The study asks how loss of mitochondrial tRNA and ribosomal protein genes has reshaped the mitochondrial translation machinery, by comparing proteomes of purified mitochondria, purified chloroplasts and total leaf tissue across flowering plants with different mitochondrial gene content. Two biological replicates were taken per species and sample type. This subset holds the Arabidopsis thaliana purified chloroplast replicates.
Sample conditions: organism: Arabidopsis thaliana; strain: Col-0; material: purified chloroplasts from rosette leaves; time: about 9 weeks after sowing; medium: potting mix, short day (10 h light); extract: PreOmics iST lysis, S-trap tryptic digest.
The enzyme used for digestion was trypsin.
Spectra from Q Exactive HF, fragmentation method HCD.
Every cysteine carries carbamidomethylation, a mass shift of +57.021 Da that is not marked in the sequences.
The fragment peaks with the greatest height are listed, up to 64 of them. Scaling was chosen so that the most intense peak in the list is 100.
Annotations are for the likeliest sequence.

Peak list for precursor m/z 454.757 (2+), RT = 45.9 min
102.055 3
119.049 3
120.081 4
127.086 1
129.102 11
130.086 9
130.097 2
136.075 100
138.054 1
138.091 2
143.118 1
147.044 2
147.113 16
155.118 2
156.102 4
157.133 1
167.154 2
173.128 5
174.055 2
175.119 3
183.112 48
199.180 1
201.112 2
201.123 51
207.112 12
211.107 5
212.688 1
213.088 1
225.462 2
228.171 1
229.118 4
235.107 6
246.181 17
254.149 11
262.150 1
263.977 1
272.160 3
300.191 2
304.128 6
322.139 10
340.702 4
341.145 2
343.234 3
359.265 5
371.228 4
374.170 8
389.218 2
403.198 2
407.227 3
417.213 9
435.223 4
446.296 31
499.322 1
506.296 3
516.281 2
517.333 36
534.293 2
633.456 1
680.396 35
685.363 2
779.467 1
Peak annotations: [(102.055, "a1"), (129.102, "y1-H2O"), (130.086, "y1-NH3"), (136.075, "immonium Y"), (147.113, "y1"), (201.123, "a2"), (207.112, "int YA-CO"), (211.107, "b2-H2O"), (228.171, "y2-H2O"), (229.118, "b2"), (235.107, "int YA"), (246.181, "y2"), (254.149, "int ASL-H2O"), (272.160, "int ASL"), (300.191, "int SLV"), (304.128, "int YAS-H2O"), (322.139, "int YAS"), (340.702, "y6++"), (359.265, "y3"), (371.228, "int ASLV"), (374.170, "b3-H2O"), (435.223, "int YASL"), (446.296, "y4"), (499.322, "y5-H2O"), (517.333, "y5"), (680.396, "y6"), (779.467, "y7")]
Peptide: EVYASLVK
Probability correct: 0.99
Modifications: none | Molecular formula: C42H69N9O13 | Neutral mass: 907.499 Da | Order not fixed by the main ion series: none